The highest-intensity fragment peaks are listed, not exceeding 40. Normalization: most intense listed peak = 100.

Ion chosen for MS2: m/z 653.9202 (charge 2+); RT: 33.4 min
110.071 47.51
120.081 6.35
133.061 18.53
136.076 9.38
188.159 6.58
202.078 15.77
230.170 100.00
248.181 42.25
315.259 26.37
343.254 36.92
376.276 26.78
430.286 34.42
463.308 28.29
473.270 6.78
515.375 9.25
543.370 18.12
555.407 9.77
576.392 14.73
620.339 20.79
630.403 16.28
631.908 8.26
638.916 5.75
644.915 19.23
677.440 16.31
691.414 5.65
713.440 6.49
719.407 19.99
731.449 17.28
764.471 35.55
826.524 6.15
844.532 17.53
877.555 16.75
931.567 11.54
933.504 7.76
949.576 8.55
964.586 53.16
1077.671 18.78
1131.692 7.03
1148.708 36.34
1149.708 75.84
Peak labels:
230.170 cleaved tag
315.259 a1
343.254 b1
376.276 y1
430.286 b2
463.308 y2
515.375 a3
543.370 b3
576.392 y3
630.403 b4
644.915 p-18(2+)
677.440 y4
713.440 b5-18
731.449 b5
764.471 y5
826.524 b6-18
844.532 b6
877.555 y6
931.567 b7
964.586 y7
Proposed sequence: [TMT6plex]-LSISTLSK[TMT6plex]
Match confidence: weak, 50%
Runners-up: [TMT6plex]-LSLSTLSK[TMT6plex] - weak, 50%

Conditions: The biological source of the sample is Chryseobacterium sp. P567. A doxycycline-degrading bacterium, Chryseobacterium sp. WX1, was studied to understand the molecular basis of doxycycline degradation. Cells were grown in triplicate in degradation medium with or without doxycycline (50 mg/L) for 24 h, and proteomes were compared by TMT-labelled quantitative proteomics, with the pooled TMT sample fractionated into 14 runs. The sample: strain: WX1; material: cells; time: 24 h; medium: doxycycline degradation medium. Protease used: trypsin. Instrument: Orbitrap Exploris 480; fragmentation: HCD.